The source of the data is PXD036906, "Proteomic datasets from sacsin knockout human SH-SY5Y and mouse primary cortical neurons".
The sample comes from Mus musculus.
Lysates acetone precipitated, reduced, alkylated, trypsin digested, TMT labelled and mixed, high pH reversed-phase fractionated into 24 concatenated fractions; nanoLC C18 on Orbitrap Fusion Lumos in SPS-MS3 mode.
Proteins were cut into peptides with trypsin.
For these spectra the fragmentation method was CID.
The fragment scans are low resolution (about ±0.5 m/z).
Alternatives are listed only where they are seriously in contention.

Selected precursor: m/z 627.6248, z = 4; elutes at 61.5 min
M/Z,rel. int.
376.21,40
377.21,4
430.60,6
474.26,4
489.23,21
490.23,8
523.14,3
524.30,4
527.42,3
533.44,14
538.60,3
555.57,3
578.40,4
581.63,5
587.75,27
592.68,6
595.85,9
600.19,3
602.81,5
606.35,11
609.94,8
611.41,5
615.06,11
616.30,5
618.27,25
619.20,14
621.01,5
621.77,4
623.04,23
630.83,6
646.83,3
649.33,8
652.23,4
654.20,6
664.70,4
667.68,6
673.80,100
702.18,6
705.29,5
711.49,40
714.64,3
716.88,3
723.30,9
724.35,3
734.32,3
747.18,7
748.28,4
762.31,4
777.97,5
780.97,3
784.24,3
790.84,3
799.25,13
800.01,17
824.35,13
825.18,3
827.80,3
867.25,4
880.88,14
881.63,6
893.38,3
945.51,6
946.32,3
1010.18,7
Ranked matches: {"[TMT6plex]-VLPLAHSQRPVGLYEELK[TMT6plex]": "99%"}
Modifications: a TMT 6/10/11-plex tag on the N-terminus and a TMT 6/10/11-plex tag on K18
Chemical formula: C110[13C]8H193N27[15N]2O30
Monoisotopic mass: 2506.4677 Da
Mass error: +0.9 ppm
Organism: Mus musculus
Stretches of unproven order: V1-A5, R9-L13
What each peak is:
376.21,y1
377.21,y1 M+1
489.23,y2
490.23,y2 M+1
533.44,b13^3+
587.75,b14^3+
595.85,y13^3+
618.27,y3
623.04,parent-H2O^4+
673.80,b16^3+
711.49,b17^3+
716.88,y10^2+
723.30,b5
724.35,b5 M+1
780.97,y11^2+
799.25,b13^2+
824.35,y12^2+
880.88,b14^2+
945.51,b15^2+